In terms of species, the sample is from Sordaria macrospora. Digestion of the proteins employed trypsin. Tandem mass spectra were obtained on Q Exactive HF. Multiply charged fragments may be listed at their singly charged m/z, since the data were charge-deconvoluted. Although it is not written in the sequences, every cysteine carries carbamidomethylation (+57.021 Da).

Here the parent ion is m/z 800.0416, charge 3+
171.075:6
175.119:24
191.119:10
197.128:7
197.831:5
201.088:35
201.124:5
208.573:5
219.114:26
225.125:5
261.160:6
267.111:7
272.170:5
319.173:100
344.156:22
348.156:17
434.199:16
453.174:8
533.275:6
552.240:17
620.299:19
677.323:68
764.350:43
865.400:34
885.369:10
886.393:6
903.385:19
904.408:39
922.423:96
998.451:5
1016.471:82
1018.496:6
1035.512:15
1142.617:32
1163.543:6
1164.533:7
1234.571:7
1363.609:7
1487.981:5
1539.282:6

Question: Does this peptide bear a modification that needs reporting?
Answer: No modifications to list.

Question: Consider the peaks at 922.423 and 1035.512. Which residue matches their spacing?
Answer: Peak-to-peak difference 113.089; matches leucine or isoleucine (L/I), residue mass 113.084.

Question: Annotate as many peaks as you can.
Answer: 175.12: y_1 +R | 319.17: y_3 +GS | 434.20: y_4 +D | 533.28: y_5 +V | 620.30: y_6 +S | 677.32: y_7 +G | 764.35: y_8 +S | 865.40: y_9 +T | 922.42: y_10 +G | 1035.51: y_11 +L | 1164.53: y_12 +E | 453.17: b_4 | 552.24: b_5 +V | 903.39: b_8 +TSY | 1016.47: b_9 +L | 1163.54: b_10 +F | 1234.57: b_11 +A | 1363.61: b_12 +E | 904.41: y_10-H2O | 1018.50: y_11-NH3 | 885.37: b_8-H2O | 998.45: b_9-H2O | 191.12: int(FA-CO) | 201.09: int(AE) | 201.12: int(VT) | 219.11: int(FA) | 261.16: int(LF) | 267.11: int(EH) | 348.16: int(FAE)

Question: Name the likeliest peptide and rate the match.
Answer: ADEHVTSYLFAELGTSGSVDGSR, probability 0.99

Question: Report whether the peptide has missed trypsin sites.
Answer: No missed sites.

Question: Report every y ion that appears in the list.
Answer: y1, y3, y4, y5, y6, y7, y8, y9, y10, y11 and y12.